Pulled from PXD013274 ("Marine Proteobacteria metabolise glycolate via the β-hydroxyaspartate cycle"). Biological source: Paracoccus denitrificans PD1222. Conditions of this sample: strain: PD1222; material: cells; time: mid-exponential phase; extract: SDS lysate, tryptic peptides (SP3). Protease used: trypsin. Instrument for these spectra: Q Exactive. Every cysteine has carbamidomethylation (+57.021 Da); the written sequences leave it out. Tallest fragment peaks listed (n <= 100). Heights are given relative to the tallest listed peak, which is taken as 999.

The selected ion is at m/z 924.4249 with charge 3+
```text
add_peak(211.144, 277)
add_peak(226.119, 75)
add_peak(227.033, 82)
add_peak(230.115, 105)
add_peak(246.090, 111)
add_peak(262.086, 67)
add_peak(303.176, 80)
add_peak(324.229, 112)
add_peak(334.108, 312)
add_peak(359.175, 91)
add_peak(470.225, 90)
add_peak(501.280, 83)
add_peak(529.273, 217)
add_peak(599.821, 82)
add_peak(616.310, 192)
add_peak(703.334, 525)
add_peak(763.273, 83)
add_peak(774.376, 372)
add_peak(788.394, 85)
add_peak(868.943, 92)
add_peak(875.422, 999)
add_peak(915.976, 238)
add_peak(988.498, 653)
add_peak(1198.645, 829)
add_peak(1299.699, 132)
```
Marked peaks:
m/z 303.176: y3 +GAR
m/z 529.273: y5 +PE
m/z 616.310: y6 +S
m/z 703.334: y7 +S
m/z 774.376: y8 +A
m/z 875.422: y9 +T
m/z 988.498: y10 +I
m/z 1198.645: y12 +PI
m/z 599.821: y12++
m/z 1299.699: y13 +T
m/z 334.108: b3 +DAM(ox)
m/z 763.273: b6 +WDQ
m/z 211.144: internal PI
m/z 230.115: internal QT
m/z 324.229: internal PII
Proposed peptide: DAM(ox)WDQGFTEFQTPIITASSPEGAR 0.90
Mods: oxidation on M3
Calculated monoisotopic mass: 2770.2545 Da
Mass error: -0.6 ppm
Matched intensity: 83%
Bond coverage: 11 of 24
Protein match: Aspartate--tRNA(Asp/Asn) ligase (aspS, A1B431)
Protein positions: 154-178
Observed mass: 2770.253 Da